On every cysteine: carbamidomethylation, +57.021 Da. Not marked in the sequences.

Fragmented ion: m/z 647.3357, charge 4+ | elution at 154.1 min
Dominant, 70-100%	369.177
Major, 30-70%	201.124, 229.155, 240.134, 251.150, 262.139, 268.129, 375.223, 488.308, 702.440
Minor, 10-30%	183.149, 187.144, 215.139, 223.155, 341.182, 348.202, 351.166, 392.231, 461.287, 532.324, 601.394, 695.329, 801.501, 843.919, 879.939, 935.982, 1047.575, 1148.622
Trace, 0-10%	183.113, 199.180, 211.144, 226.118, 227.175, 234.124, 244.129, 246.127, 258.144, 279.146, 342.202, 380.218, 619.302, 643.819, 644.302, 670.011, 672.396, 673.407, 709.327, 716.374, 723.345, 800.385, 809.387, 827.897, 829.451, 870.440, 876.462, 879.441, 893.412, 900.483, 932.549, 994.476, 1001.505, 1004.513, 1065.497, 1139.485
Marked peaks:
| m/z | ion |
|---|---|
| 183.11 | int VT-H2O |
| 183.15 | int PL-CO |
| 187.14 | int TL-CO |
| 199.18 | int LL-CO |
| 201.12 | int VT |
| 211.14 | int PL |
| 215.14 | int TL |
| 223.16 | int LH-CO |
| 227.18 | int LL |
| 240.13 | a3+ |
| 244.13 | y2-H2O+ |
| 251.15 | int LH |
| 258.14 | int GVT |
| 262.14 | y2+ |
| 268.13 | b3+ |
| 341.18 | a4+ |
| 342.20 | int LLD |
| 348.20 | int PLH |
| 351.17 | b4-H2O+ |
| 369.18 | b4+ |
| 375.22 | y3+ |
| 461.29 | int PLHL |
| 488.31 | y4+ |
| 532.32 | int PLHLA |
| 601.39 | y5+ |
| 670.01 | y18+++ |
| 702.44 | y6+ |
| 716.37 | b7+ |
| 801.50 | y7+ |
| 827.90 | b16++ |
| 829.45 | b8+ |
| 843.92 | y15++ |
| 870.44 | y16-H2O++ |
| 879.44 | y16++ |
| 879.94 | y16++ isotope |
| 893.41 | b17++ |
| 900.48 | b9+ |
| 932.55 | y8+ |
| 935.98 | y17++ |
| 1004.51 | y18++ |
| 1047.58 | y9+ |
| 1148.62 | y10+ |
Leading candidate: [-17.0265]-QGVTPLHLASQEGHTDMVTLLLDK (prob. 99%)
Monoisotopic mass: 2585.3159 Da | Error: -0.9 ppm | Explained intensity: 81% | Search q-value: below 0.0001 | Neutral mass: 2585.314 Da | Order not shown by the fragments: Q1-V3, P5-L6, S10-H14, D23-K24

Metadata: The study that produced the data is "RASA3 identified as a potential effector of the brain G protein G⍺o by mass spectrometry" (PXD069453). The sample was taken from Mus musculus. Experimental condition: material: whole brain lysate immunoprecipitate; treatment: control IgG IP; extract: gel plug in-gel tryptic digest. Digestion protease: trypsin. Data acquired on Q Exactive Plus.